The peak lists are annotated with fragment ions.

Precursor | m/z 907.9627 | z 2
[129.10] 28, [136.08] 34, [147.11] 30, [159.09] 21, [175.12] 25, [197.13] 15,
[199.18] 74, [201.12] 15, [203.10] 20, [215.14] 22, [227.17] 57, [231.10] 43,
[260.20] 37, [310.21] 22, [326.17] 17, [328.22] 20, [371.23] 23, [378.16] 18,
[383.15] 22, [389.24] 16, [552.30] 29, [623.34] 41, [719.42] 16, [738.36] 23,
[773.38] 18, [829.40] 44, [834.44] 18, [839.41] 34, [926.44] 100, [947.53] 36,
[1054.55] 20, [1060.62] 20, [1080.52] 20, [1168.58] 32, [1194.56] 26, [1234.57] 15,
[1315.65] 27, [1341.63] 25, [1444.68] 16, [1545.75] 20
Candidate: no reliable match
Neutral mass: 1813.911 Da

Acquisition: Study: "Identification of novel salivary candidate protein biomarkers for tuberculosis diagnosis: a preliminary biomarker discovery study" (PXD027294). This one is from Homo sapiens. Saliva from people presenting with symptoms suggestive of tuberculosis was profiled by label-free shotgun proteomics to find candidate diagnostic protein biomarkers. Eleven confirmed TB cases were age-matched with eleven patients with other respiratory diseases, and pooled TB and non-TB samples were also run. Salivary proteins methanol/chloroform precipitated, FASP trypsin digestion, C18 desalting; nanoLC C18 (60 min 6-40% acetonitrile gradient) on Q Exactive Orbitrap, top-10 data-dependent acquisition, positive mode. Sample details: material: saliva. Cleavage enzyme: trypsin. The peptide ions were fragmented by HCD; the mass spectrometer was Q Exactive.